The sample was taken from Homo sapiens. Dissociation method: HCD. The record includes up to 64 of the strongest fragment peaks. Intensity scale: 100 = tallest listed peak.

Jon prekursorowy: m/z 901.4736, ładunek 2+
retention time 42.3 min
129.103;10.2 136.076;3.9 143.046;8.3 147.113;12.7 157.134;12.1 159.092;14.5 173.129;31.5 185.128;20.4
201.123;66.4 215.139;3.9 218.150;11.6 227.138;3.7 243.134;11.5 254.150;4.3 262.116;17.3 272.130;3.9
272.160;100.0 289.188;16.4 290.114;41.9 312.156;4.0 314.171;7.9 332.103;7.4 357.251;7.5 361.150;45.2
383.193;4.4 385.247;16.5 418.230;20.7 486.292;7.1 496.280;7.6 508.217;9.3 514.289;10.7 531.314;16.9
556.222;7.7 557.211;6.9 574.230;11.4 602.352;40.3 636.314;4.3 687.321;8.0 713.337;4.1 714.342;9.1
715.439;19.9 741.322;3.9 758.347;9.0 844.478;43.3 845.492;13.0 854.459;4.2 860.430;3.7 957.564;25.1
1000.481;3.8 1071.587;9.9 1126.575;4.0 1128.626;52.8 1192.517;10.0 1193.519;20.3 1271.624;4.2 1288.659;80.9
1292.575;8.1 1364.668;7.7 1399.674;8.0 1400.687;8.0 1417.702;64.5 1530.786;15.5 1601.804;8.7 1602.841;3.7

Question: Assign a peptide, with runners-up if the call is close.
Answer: SLALEC[Carbamidomethyl]GNIEIALEAAK, probability 99%

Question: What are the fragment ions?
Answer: 147.113 is y1, 218.150 is y2, 289.188 is y3, 418.230 is y4, 531.314 is y5, 602.352 is y6, 715.439 is y7, 844.478 is y8, 957.564 is y9, 1128.626 is y11, 1288.659 is y12, 1417.702 is y13, 1530.786 is y14, 201.123 is b2, 272.160 is b3, 385.247 is b4, 514.289 is b5, 1271.624 is b12, 129.103 is y1-H2O, 636.314 is y12-NH3++, 254.150 is b3-H2O, 496.280 is b5-H2O, 713.337 is b7-H2O, 173.129 is a2, 357.251 is a4, 486.292 is a5, 157.134 is LA-CO internal, 185.128 is LA internal, 215.139 is LE-CO internal, 243.134 is LE internal, 314.171 is ALE internal, 332.103 is C[Carbamidomethyl]GN internal

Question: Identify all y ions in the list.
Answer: y1, y2, y3, y4, y5, y6, y7, y8, y9, y11, y12, y13 and y14.